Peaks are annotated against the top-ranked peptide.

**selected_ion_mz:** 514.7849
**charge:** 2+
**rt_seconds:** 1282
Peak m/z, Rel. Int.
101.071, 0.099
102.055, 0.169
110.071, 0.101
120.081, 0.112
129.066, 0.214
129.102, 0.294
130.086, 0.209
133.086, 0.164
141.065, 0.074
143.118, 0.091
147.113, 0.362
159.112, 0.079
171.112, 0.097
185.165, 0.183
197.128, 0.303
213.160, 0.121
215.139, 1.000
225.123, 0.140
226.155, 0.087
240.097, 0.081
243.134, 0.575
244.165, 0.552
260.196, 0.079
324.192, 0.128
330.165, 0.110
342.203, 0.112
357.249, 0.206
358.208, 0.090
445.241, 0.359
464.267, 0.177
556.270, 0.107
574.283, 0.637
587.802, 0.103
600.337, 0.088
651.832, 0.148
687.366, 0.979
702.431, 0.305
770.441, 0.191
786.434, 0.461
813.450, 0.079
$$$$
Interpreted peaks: 147.113 [y1 +K]; 244.165 [y2 +P]; 358.208 [y3 +N]; 445.241 [y4 +S]; 574.283 [y5 +E]; 687.366 [y6 +L]; 786.434 [y7 +V]; 243.134 [b2 +EL]; 342.203 [b3 +V]; 129.102 [y1-H2O]; 130.086 [y1-NH3]; 226.155 [y2-H2O]; 556.270 [y5-H2O]; 225.123 [b2-H2O]; 324.192 [b3-H2O]; 102.055 [a1]; 215.139 [a2]; 185.165 [int LV-CO]; 213.160 [int LV]; 330.165 [int LES]
Candidates, best first:
  ELVLESNPK: near certain, 99%
Modifications: none; Calculated monoisotopic mass: 1027.5550 Da; Share of listed intensity explained: 70%; Protein: DNA repair endonuclease XPF (ERCC4, Q92889); Taxon: Homo sapiens

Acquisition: Species of origin: Homo sapiens. The peptides result from digestion with trypsin. Fragmentation type: HCD.